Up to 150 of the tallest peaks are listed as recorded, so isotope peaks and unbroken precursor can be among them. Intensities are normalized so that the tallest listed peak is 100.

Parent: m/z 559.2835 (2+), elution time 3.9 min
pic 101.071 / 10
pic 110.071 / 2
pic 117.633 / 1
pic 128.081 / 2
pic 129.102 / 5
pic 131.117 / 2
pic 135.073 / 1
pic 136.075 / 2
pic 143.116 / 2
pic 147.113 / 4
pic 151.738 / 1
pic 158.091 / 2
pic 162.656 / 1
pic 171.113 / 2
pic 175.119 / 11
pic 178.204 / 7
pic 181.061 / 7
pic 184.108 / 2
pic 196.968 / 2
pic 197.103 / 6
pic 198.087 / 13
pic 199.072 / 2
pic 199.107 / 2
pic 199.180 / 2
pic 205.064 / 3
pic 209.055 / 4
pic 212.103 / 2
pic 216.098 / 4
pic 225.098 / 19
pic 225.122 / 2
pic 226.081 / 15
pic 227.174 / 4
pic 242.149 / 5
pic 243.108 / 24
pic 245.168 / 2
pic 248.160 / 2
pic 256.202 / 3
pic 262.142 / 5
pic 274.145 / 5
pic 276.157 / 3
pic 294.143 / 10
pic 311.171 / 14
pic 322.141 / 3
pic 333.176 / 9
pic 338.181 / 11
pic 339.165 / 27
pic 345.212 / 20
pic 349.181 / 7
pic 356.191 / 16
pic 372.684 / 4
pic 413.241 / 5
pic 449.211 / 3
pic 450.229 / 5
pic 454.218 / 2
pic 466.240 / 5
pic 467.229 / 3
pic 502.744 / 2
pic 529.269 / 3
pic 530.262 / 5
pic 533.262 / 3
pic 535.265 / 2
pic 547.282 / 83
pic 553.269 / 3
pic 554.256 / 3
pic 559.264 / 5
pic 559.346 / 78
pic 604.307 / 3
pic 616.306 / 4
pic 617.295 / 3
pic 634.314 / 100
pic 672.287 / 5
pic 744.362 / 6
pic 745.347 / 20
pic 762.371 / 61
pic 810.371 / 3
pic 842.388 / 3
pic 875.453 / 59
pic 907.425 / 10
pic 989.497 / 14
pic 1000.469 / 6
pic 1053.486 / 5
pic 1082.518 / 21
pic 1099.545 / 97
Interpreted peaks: y1 +R = 175.12, y3 +SS = 349.18, y4 +T = 450.23, y5 +P = 547.28, y5^2 = 274.15, y6 +S = 634.31, y7 +Q = 762.37, y8 +L = 875.45, y9 +N = 989.50, b2 +QN = 243.11, b3 +L = 356.19, y1-NH3 = 158.09, y5-H2O = 529.27, y6-H2O = 616.31, y7-H2O = 744.36, y7-NH3 = 745.35, y7-H2O^2 = 372.68, b2-H2O = 225.10, b2-NH3 = 226.08, b3-H2O = 338.18, b3-NH3 = 339.17, b4-H2O = 466.24, b5-H2O = 553.27, b5-NH3 = 554.26, a1 = 101.07, internal PT-CO = 171.11, internal QS-H2O = 198.09, internal PT = 199.11, internal QS = 216.10, internal LQ = 242.15
Assignment: QNLQSPTSSR (near certain)
Mods: none
Chemical formula: C44H76N16O18
Mass error: +0.1 ppm
Share of listed intensity explained: 58%
Neutral mass: 1116.552 Da
Residues the ladder does not order: none

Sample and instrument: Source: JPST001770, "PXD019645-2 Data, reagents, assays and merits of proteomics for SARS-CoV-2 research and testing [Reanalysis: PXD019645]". Peptides were produced with trypsin as the protease. Mass spectrometer: Orbitrap Fusion Lumos.